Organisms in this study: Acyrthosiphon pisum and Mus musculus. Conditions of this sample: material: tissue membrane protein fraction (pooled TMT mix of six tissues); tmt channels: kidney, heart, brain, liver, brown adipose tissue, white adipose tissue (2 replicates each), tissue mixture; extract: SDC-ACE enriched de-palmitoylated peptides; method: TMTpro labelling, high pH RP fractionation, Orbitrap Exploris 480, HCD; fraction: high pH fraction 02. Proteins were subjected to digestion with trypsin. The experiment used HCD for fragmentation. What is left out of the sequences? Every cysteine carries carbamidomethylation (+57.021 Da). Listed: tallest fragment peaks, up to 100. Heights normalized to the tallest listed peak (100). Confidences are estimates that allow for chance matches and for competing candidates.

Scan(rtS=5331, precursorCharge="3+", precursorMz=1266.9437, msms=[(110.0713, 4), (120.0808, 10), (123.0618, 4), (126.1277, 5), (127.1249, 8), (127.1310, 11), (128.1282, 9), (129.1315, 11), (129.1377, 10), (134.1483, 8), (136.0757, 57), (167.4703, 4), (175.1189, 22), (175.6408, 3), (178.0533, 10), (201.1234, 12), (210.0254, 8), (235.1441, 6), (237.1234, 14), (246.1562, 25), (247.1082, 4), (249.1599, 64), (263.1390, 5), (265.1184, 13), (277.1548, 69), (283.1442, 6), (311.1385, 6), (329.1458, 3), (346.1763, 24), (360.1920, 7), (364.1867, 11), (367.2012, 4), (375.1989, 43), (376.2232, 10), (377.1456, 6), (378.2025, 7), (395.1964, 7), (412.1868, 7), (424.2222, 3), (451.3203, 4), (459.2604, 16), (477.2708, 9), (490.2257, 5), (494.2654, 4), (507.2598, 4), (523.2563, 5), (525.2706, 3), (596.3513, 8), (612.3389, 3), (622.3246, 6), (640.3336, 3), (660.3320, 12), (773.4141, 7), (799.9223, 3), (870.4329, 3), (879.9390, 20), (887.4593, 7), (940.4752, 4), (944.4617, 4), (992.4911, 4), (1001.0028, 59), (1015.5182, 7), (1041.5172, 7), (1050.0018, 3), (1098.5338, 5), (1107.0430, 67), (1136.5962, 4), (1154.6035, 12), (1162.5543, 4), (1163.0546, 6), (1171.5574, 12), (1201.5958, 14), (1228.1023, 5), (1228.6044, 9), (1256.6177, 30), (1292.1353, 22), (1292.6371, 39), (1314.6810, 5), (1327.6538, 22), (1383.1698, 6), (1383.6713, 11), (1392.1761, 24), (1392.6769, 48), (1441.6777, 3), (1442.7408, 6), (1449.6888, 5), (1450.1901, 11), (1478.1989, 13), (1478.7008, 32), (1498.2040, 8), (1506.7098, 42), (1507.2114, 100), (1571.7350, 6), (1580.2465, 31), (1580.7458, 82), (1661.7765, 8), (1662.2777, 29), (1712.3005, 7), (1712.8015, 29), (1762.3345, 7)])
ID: LYVTYFGGDEAAGLEPDLECRQIWQNLGLDEAR - 99%
Modified residues: only the fixed ones; Calculated monoisotopic mass: 3797.7995 Da; Precursor mass error: +2.6 ppm; Matched intensity: 88%; Bond coverage: 29 of 32; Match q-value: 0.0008; Order taken from the database: L1-Y2, P16-D17, G28-L29
Peak assignments: y1 175.1189, y2 246.1562, y3 375.1989, y4 490.2257, y6 660.3320, y7 773.4141, y8 887.4593, y9 1015.5182, y10 1201.5958, y11 1314.6810, y12 1442.7408, y13++ 799.9223, y14++ 879.9390, y15++ 944.4617, y16++ 1001.0028, y18++ 1107.0430, y19++ 1171.5574, y20++ 1228.1023, y21++ 1256.6177, y22++ 1292.1353, y23++ 1327.6538, y24++ 1392.1761, y25++ 1449.6888, y26++ 1478.1989, y27++ 1506.7098, y28++ 1580.2465, y29++ 1661.7765, y30++ 1712.3005, b2 277.1548, b3 376.2232, b4 477.2708, b5 640.3336, b30++ 1712.8015, y7-H2O++ 378.2025, y8-NH3 870.4329, y16-NH3++ 992.4911, y17-NH3++ 1050.0018, y18-NH3++ 1098.5338, y19-H2O++ 1162.5543, y19-NH3++ 1163.0546, y24-H2O++ 1383.1698, y27-NH3++ 1498.2040, y28-NH3++ 1571.7350, b4-H2O 459.2604, b5-H2O 622.3246, a2 249.1599, a5 612.3389, internal VT 201.1234, internal YV-CO 235.1441, internal TY-CO 237.1234, internal TY-H2O 247.1082, internal YV 263.1390, internal TY 265.1184, internal YF-CO 283.1442, internal YF 311.1385, internal EAAG 329.1458, internal YVT-H2O 346.1763, internal YVT 364.1867, internal FGGD 377.1456, internal TYF 412.1868, Imm-F 120.0808, Imm-Y 136.0757, y20++ isotope 1228.6044, y22++ isotope 1292.6371, y24-H2O++ isotope 1383.6713, y24++ isotope 1392.6769, y25++ isotope 1450.1901, y26++ isotope 1478.7008, y27++ isotope 1507.2114, y28++ isotope 1580.7458, y29++ isotope 1662.2777